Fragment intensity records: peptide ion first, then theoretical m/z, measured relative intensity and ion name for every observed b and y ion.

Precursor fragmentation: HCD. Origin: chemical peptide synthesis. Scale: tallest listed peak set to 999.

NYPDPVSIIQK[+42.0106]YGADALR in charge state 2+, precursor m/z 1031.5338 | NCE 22
278.11 70 b2
359.24 10 y3
474.27 20 y4
490.19 30 b4
602.33 60 y6
686.31 50 b6
765.39 90 y7
786.94 120 y14 2+
886.43 10 b8
892.98 999 y16 2+
935.49 20 y8
974.51 60 y17 2+
999.51 40 b9
1063.55 70 y9
1176.64 90 y10
1289.72 10 y11
1297.68 10 b11
1376.75 110 y12
1460.74 30 b12
1572.87 70 y14
1784.95 30 y16

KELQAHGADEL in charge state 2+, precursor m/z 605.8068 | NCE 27
261.14 64 y2
371.23 64 b3
376.17 32 y3
418.22 64 b8 2+
475.74 387 b9 2+
499.29 32 b4
504.23 64 y5
540.26 999 b10 2+
570.32 64 b5
641.29 161 y6
707.38 258 b6
712.33 129 y7
764.40 32 b7
835.44 97 b8
840.38 64 y8
950.47 129 b9
953.47 193 y9
1079.51 64 b10
1082.51 226 y10

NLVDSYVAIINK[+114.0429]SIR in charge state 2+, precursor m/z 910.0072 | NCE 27
228.13 529 b2
327.20 360 b3
442.23 190 b4
617.37 130 y4
692.33 150 b6
731.42 529 y5
791.39 200 b7
844.50 739 y6
852.99 110 y14 2+
862.43 150 b8
957.58 519 y7
975.51 160 b9
1028.62 999 y8
1088.60 130 b10
1127.69 769 y9
1290.75 250 y10
1377.78 160 y11
1492.81 350 y12
1591.88 140 y13

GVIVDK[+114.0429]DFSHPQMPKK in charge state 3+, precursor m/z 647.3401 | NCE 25
147.11 70 y1
157.10 80 b2
270.18 210 b3
364.71 20 y6 2+
369.25 30 b4
372.26 50 y3
433.24 20 y7 2+
484.28 10 b5
550.29 50 y9 2+
606.80 20 b10 2+
607.80 40 y10 2+
719.36 20 b12 2+
728.41 120 y6
728.87 140 y11 2+
786.39 669 y12 2+
835.92 999 y13 2+
841.44 10 b7
892.46 549 y14 2+
897.45 40 b15 2+

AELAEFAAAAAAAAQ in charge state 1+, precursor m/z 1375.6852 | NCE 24
502.26 30 y6
514.25 20 b5
573.30 80 y7
644.34 70 y8
661.32 50 b6
715.37 40 y9
732.36 140 b7
803.39 340 b8
862.44 20 y10
874.43 679 b9
945.47 929 b10
1016.50 999 b11
1087.54 949 b12
1158.58 719 b13
1229.62 320 b14

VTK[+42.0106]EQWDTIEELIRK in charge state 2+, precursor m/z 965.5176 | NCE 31
201.12 90 b2
303.21 190 y2
371.23 190 b3
416.30 130 y3
500.27 270 b4
529.38 150 y4
628.33 140 b5
658.42 210 y5
715.89 40 y11 2+
780.41 40 y12 2+
787.47 400 y6
814.41 100 b6
865.46 420 y13 2+
900.55 230 y7
915.98 310 y14 2+
929.44 90 b7
1001.60 659 y8
1116.63 889 y9
1302.71 999 y10
1430.76 579 y11
1559.81 500 y12
1729.91 50 y13

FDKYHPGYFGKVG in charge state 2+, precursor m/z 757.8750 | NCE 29
175.11 130 y2
263.10 60 b2
303.20 140 y3
360.22 160 y4
391.20 170 b3
507.29 80 y5
554.26 350 b4
626.83 210 y11 2+
670.82 659 b11 2+
684.34 100 y12 2+
691.32 999 b5
720.36 500 b12 2+
727.38 70 y7
788.37 70 b6
824.43 809 y8
845.39 50 b7
961.49 200 y9
1008.46 170 b8
1124.55 130 y10
1155.53 150 b9
1212.55 190 b10
1340.64 80 b11

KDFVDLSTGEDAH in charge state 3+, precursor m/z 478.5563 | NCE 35
156.08 999 y1
227.11 360 y2
244.13 130 b2
303.15 20 b5 2+
315.13 70 y6 2+
342.14 170 y3
391.20 120 b3
403.21 20 b7 2+
471.18 100 y4
490.27 170 b4
528.20 529 y5
605.29 749 b5
629.25 250 y6
716.28 140 y7
718.38 160 b6
805.41 30 b7

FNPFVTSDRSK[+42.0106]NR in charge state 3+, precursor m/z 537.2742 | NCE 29
262.12 90 b2
351.70 30 y5 2+
452.73 20 y7 2+
503.26 110 y8 2+
552.79 210 y9 2+
626.33 180 y10 2+
674.85 999 y11 2+
731.87 40 y12 2+

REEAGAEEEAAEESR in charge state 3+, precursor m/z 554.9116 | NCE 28
175.12 50 y1
262.15 220 y2
272.13 20 b5 2+
286.15 10 b2
296.14 60 y5 2+
307.65 40 b6 2+
331.66 50 y6 2+
372.17 90 b7 2+
391.19 290 y3
415.19 50 b3
436.69 160 b8 2+
486.23 100 b4
501.21 250 b9 2+
520.24 609 y4
536.73 120 b10 2+
543.25 300 b5
572.25 20 b11 2+
591.27 999 y5
614.29 699 b6
662.31 779 y6
743.33 769 b7
791.35 360 y7
872.37 529 b8
920.40 160 y8
1001.42 270 b9
1049.44 20 y9
1072.45 80 b10
1143.49 20 b11